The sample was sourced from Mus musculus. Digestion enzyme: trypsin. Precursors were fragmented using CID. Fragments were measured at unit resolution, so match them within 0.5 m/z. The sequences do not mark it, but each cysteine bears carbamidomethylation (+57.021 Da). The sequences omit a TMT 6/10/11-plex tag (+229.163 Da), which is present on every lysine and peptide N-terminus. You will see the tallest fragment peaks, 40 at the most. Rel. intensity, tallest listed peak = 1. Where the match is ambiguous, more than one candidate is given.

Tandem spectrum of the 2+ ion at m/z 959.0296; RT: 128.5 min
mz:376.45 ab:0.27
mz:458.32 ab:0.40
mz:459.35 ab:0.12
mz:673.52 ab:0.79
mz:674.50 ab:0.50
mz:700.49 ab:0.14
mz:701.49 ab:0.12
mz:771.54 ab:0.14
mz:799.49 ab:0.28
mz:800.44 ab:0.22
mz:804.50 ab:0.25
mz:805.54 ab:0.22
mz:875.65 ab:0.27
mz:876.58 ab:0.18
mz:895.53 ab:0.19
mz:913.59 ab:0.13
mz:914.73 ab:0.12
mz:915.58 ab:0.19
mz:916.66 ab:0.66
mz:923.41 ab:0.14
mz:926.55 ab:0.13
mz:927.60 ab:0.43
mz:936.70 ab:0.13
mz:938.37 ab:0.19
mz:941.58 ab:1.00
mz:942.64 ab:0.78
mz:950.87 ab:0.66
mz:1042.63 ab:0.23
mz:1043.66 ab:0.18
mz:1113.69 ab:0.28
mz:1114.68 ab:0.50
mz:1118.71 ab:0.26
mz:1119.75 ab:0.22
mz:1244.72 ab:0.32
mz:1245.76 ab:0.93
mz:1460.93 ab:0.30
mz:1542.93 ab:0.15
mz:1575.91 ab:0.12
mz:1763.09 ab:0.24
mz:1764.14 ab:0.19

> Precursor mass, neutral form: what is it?
From (m/z − 1.00728) × 2 we get 1916.045 Da.

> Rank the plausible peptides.
LDQNVNEAMPSLK (0.99)

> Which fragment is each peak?
y(1) +K (376.45), y(4) +PSL (673.52), y(5) +M (804.50), y(6) +A (875.65), y(8) +NE (1118.71), b(2) +LD (458.32), b(4) +QN (700.49), b(5) +V (799.49), b(6) +N (913.59), b(7) +E (1042.63), b(8) +A (1113.69), b(9) +M (1244.72), b(6)-H2O (895.53), a(5) (771.54), b(2) isotope (459.35), y(6) isotope (876.58), b(7) isotope (1043.66), y(8) isotope (1119.75)

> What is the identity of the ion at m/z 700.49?
The peak at m/z 700.49 is assigned to b(4), which represents the first 4 residues (LDQN), charge 1+.

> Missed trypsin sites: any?
No site was missed.

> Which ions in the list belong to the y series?
y1, y4, y5, y6 and y8.

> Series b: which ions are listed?
b2, b4, b5, b6, b7, b8 and b9.